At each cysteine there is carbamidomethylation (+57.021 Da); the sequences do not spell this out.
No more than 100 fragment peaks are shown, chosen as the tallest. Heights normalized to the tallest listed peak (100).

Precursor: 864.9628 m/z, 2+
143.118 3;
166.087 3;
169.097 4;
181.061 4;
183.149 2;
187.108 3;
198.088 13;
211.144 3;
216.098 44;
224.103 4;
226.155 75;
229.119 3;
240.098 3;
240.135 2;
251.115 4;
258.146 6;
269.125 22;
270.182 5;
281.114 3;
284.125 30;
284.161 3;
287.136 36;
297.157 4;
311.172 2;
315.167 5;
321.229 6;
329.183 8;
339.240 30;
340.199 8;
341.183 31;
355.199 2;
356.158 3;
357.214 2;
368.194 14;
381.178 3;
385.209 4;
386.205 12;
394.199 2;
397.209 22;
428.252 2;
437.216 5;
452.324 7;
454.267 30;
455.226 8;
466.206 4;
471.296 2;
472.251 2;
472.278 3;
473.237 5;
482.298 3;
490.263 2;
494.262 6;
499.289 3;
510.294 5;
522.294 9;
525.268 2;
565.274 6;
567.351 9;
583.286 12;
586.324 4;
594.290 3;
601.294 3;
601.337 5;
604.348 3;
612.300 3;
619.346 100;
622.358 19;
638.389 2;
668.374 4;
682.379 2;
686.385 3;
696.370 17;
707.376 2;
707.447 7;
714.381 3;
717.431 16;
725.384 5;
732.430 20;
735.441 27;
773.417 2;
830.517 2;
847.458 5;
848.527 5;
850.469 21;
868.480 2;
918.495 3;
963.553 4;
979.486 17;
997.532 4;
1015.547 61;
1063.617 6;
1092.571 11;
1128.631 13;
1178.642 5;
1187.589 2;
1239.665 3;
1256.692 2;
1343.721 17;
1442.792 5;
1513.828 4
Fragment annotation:
166.087,y1
281.114,y2
394.199,y3
522.294,y4
619.346,y5
732.430,y6
847.458,y7
918.495,y8
1015.547,y9
1128.631,y10
1256.692,y11
1343.721,y12
1442.792,y13
1513.828,y14
216.098,b2
287.136,b3
386.205,b4
473.237,b5
601.294,b6
714.381,b7
668.374,b13++
601.337,y5-H2O
997.532,y9-H2O
1239.665,y11-NH3
198.088,b2-H2O
269.125,b3-H2O
368.194,b4-H2O
455.226,b5-H2O
583.286,b6-H2O
696.370,b7-H2O
979.486,b10-H2O
1092.571,b11-H2O
773.417,b15-H2O++
686.385,a7
169.097,int. PA
183.149,int. LP-CO
187.108,int. VS
211.144,int. LP
226.155,int. PK
229.119,int. DL
240.135,int. SAV-H2O
258.146,int. SAV
284.125,int. PAD
297.157,int. VSQ-H2O
311.172,int. SQL-H2O
315.167,int. VSQ
329.183,int. SQL
339.240,int. LPK
357.214,int. KID
397.209,int. LPAD
428.252,int. VSQL
452.324,int. LPKI
454.267,int. DLPK
494.262,int. PADLP
622.358,int. PADLPK
Suggested sequence: QSAVSQLPADLPKIDF
How sure: high, 99%
Runners-up: none found
Chemical formula: C78H125N19O25; Calculated monoisotopic mass: 1727.9094 Da; Explained intensity: 75%; Cleavages seen: 14 of 15; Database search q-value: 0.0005; Source protein: ATP synthase subunit d, mitochondrial (atp-5, Q17763); Organism: Caenorhabditis elegans; Order not shown by the fragments: Q1-S2

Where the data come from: The sample derives from Caenorhabditis elegans. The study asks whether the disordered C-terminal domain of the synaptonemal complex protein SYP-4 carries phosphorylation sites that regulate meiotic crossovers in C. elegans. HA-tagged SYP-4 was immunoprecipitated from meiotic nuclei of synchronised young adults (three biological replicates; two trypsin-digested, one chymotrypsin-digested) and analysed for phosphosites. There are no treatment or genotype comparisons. Meiotic nuclei isolated from young adults; anti-HA immunoprecipitation of SYP-4::HA, SDS-PAGE, in-gel trypsin or chymotrypsin digestion; nanoLC C18 (HSS T3) coupled to Orbitrap Fusion Lumos, positive mode, data-dependent MS/MS; Mascot search with phospho (STY). Peptides were produced with chymotrypsin as the protease.